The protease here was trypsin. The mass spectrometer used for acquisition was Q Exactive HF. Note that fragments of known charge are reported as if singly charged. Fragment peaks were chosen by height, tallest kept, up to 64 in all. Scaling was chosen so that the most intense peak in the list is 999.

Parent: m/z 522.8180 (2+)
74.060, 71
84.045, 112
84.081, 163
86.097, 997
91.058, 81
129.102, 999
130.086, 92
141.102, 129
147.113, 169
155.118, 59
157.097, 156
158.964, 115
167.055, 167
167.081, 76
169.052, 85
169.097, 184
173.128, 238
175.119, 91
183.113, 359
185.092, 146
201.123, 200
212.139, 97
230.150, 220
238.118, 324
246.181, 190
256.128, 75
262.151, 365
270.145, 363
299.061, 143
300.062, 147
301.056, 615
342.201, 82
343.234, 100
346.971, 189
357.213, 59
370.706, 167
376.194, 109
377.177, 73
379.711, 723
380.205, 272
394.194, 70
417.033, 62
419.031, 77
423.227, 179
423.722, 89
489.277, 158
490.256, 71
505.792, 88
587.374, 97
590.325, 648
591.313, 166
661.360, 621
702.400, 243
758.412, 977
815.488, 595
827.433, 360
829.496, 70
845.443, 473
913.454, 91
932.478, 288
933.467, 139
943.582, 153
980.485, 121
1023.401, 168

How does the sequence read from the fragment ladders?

The neutral mass is 1043.621 Da for the 2+ precursor at m/z 522.8180.

Stepping through the y ions from the C-terminus, beginning from water plus a proton (19.018):
y1 147.113: +128.095 = K
y2 246.181: +99.068 = V
y? 587.374: +341.193 = an unresolved gap
y? 702.400: +115.026 = D
y? 815.488: +113.088 = L/I
y? 943.582: +128.094 = K
Last y -> MH+ (whole peptide): 101.05 = T

b series, read from the N-terminus, beginning at a proton (1.007):
b2 230.150: +229.143 = a gap consistent with K + T
b3 343.234: +113.084 = L/I

Partial sequence: TKLD{341.193}VK. L is written for L/I.

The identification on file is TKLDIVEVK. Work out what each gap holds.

341.193 = IVE (calculated 341.195)
Total: 1043.623 Da calculated, 1043.621 Da from the precursor.

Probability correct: 99%
Ions assigned: y1 at 147.113 | y2 at 246.181 | y5 at 587.374 | y6 at 702.400 | y7 at 815.488 | y8 at 943.582 | b2 at 230.150 | b3 at 343.234 | y1-18 at 129.102 | y1-17 at 130.086 | y3-18 at 357.213 | b2-18 at 212.139 | a1 at 74.060 | internal LDI at 342.201 | imm E-18 at 84.045 | imm K-17 at 84.081 | imm L/I at 86.097